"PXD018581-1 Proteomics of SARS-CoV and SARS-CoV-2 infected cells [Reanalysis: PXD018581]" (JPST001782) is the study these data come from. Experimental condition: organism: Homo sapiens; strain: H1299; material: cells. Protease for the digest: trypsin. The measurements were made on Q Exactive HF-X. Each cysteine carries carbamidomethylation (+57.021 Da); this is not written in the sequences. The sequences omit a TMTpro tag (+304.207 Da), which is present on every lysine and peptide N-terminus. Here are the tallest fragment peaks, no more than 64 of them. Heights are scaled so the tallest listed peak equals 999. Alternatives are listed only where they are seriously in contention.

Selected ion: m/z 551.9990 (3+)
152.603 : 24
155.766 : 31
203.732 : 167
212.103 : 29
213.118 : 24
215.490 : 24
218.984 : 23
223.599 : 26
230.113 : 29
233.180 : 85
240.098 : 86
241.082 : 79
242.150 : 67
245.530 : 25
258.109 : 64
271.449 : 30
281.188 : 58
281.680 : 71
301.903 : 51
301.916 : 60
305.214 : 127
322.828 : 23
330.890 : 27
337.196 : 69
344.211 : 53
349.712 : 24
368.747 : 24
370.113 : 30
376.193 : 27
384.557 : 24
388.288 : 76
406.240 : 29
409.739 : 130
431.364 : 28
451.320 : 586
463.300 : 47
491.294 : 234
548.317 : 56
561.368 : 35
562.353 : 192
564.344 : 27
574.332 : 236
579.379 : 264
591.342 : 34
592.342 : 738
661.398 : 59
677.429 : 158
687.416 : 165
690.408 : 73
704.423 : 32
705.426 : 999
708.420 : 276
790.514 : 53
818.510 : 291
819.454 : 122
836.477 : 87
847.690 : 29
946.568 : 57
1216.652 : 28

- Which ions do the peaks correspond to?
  [(230.113, "int. QE-28"), (240.098, "int. QE-18"), (242.150, "int. LQ"), (258.109, "int. QE"), (281.680, "y2-17^2"), (305.214, "intact tag"), (409.739, "y4-18^2"), (451.320, "y1"), (463.300, "a1"), (491.294, "b1"), (561.368, "y2-18"), (562.353, "y2-17"), (564.344, "a2"), (574.332, "b2-18"), (579.379, "y2"), (592.342, "b2"), (677.429, "a3"), (687.416, "b3-18"), (690.408, "y3-18"), (705.426, "b3"), (708.420, "y3"), (790.514, "a4"), (818.510, "b4"), (819.454, "y4-17"), (836.477, "y4"), (946.568, "b5")]

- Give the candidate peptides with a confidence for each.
  WTLLQEQK
Probability: 0.99

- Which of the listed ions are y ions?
  y1, y2, y3 and y4.